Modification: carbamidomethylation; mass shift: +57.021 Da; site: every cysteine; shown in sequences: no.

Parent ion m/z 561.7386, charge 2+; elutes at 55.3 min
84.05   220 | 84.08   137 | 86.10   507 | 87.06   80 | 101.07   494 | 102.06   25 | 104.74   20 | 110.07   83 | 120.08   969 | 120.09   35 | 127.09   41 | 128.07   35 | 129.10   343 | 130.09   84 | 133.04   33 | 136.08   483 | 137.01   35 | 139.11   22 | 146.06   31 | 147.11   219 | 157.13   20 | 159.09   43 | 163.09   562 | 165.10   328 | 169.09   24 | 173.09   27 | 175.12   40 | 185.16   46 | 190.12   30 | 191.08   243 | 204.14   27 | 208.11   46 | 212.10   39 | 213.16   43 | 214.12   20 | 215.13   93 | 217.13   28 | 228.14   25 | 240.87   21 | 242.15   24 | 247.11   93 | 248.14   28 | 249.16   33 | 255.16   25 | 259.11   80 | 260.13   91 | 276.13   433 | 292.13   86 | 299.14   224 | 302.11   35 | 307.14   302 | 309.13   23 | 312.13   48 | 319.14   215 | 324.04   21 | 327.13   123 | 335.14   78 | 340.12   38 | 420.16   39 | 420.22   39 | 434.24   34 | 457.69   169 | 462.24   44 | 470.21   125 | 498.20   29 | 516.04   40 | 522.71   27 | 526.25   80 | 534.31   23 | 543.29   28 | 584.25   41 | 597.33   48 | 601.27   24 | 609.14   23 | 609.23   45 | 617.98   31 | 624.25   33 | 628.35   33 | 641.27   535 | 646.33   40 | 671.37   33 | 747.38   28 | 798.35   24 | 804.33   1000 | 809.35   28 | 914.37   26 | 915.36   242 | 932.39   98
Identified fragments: 147.11: y1, 307.14: y2, 470.21: y3, 584.25: y4, 641.27: y5, 804.33: y6, 932.39: y7, 191.08: b1, 319.14: b2, 129.10: y1-H2O, 130.09: y1-NH3, 624.25: y5-NH3, 915.36: y7-NH3, 302.11: b2-NH3, 163.09: a1, 292.13: internal QY, 498.20: internal YGNY, 84.05: imm. Q-NH3, 84.08: imm. K-NH3, 87.06: imm. N, 101.07: imm. Q, 120.08: imm. F, 133.04: imm. C(cam), 136.08: imm. Y
Candidate: (+43.01)-FQYGNYCK [near certain]
PTMs: carbamylation on the N-terminus; Chemical formula: C50H67N13O15S; Calculated monoisotopic mass: 1121.4600 Da; Mass error: +2.3 ppm; Share of listed intensity explained: 62%; Bond coverage: 7 of 7; Taxon: Homo sapiens; Observed mass: 1121.463 Da; Order not fixed by the main ion series: none

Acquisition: The biological source of the sample is Homo sapiens. The sample: strain: U2OS; extract: His10-SUMO-2 conjugate purification (denaturing). The peptides come from proteins digested with trypsin. Fragment ions were generated by HCD.